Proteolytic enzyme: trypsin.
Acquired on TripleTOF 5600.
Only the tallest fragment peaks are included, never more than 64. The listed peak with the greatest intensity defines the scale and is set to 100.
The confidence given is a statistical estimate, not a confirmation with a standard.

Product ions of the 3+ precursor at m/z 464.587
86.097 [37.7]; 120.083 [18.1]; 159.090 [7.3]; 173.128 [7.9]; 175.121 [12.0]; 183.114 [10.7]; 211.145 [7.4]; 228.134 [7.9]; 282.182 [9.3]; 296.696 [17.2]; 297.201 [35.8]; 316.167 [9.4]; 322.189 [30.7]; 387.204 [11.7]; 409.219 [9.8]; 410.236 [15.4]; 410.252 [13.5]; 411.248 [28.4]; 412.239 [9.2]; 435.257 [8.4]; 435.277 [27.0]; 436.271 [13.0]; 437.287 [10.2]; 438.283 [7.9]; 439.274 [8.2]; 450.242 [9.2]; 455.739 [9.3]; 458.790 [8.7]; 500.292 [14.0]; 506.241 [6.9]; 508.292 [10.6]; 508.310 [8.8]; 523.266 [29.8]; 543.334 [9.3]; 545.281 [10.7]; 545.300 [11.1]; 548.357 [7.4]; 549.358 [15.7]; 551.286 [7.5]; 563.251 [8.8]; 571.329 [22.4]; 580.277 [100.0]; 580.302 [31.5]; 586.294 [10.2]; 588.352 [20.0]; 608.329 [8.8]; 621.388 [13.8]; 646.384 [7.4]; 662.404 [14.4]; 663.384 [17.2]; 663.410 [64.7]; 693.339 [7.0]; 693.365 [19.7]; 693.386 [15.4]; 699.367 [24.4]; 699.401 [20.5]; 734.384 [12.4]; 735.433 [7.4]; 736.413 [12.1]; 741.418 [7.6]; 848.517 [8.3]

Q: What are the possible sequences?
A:
1) LPFAAAQIGNSFR (prob. 99%)

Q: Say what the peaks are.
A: 175.121: y1, 322.189: y2, 409.219: y3, 523.266: y4, 580.277: y5, 693.365: y6, 211.145: b2, 500.292: b5, 571.329: b6, 506.241: y4-NH3, 563.251: y5-NH3, 543.334: a6, 316.167: internal-PFA, 387.204: internal-PFAA, 86.097: immonium L/I, 120.083: immonium F

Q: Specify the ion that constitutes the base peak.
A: It is y5 at m/z 580.277: the last 5 residues (GNSFR), charge 1+.

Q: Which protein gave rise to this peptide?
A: Glycine--tRNA ligase (GARS1, P41250), residues 319 to 331.